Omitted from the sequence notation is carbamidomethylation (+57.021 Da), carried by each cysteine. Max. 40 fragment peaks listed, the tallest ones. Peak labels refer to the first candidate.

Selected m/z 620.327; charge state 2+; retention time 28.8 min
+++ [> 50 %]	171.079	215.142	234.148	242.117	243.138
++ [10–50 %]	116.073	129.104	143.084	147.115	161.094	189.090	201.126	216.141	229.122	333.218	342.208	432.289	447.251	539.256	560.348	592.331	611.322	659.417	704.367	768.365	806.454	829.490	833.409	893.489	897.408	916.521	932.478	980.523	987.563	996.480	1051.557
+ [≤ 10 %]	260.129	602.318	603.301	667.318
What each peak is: 147.115 y1, 234.148 y2, 333.218 y3, 432.289 y4, 560.348 y5, 659.417 y6, 806.454 y7, 893.489 y8, 447.251 y8^2, 980.523 y9, 1051.557 y10, 189.090 b2, 260.129 b3, 129.104 y1-H2O, 829.490 y8-CH4SO, 916.521 y9-CH4SO, 987.563 y10-CH4SO, 171.079 b2-H2O, 242.117 b3-H2O, 161.094 a2, 611.322 p-H2O^2
Candidates, best first:
- STASSM(ox)VQVVSK (99%)
Intensity explained: 57% | Bonds covered: 10 of 11 | Residues the ladder does not order: S1-T2

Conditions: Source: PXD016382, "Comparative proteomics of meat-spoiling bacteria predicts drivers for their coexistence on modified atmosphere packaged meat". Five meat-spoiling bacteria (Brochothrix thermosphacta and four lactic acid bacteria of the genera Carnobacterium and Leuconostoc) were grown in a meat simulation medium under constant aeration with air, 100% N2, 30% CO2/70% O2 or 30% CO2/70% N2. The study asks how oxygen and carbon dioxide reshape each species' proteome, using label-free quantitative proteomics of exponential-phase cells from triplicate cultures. Sample conditions: material: bacterial cells; medium: meat simulation medium; time: exponential growth phase. Proteins were cut into peptides with trypsin. Instrument = Q Exactive HF-X; fragmentation = HCD.